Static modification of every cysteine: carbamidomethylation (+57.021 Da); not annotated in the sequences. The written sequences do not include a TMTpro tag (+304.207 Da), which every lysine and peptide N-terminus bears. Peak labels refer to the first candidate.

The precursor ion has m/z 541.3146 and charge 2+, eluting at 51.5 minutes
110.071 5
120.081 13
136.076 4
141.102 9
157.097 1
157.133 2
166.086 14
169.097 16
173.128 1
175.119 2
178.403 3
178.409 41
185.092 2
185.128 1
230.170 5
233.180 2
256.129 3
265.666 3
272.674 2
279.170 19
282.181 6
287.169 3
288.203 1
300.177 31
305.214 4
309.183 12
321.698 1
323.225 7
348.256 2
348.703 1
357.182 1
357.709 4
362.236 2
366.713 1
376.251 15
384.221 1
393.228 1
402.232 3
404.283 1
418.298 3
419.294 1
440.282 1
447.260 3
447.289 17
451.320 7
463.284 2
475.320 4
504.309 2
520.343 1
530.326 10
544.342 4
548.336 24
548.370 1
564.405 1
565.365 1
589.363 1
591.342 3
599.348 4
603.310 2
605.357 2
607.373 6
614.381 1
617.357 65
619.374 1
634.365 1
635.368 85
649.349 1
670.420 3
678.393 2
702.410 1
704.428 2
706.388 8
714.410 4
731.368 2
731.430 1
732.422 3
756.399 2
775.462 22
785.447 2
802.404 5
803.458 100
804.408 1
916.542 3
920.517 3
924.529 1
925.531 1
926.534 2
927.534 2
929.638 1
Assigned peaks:
y1 +F 166.086
y2 +L 279.170
y4 +PA 447.260
b1 +A 376.251
b2 +A 447.289
b3 +T 548.336
b4 +S 635.368
b5 +P 732.422
b6 +A 803.458
b7 +L 916.542
b3-18 530.326
b4-18 617.357
b5-18 714.410
b6-18 785.447
a1 348.256
a2 419.294
a3 520.343
a4 607.373
a5 704.428
a6 775.462
internal-PA-28 141.102
internal-SP-28 157.097
internal-AL-28 157.133
internal-PA 169.097
internal-SP 185.092
internal-AL 185.128
internal-SPA 256.129
internal-PAL 282.181
F immonium 120.081
intact tag 305.214
Candidates:
- AATSPALF | firm, 99%
Chemical formula: C44[13C]7H81N9[15N]2O14 | Bonds covered: 7 of 7 | From protein: Cytoplasmic dynein 1 heavy chain 1 (DYNC1H1, Q14204) | Location: 3079-3086 | Organism: Homo sapiens

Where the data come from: The sample was obtained from Homo sapiens. Sample conditions: strain: HCT116; material: cell lysate; extract: soluble fraction after 48-58 °C heat gradient; multiplexed treatments: water control, O-acetyl-ADP-ribose, ADP-ribose, nicotinamide, NAD, AMP (1 mM each). enzyme=trypsin. Acquired on Orbitrap Fusion Lumos with HCD.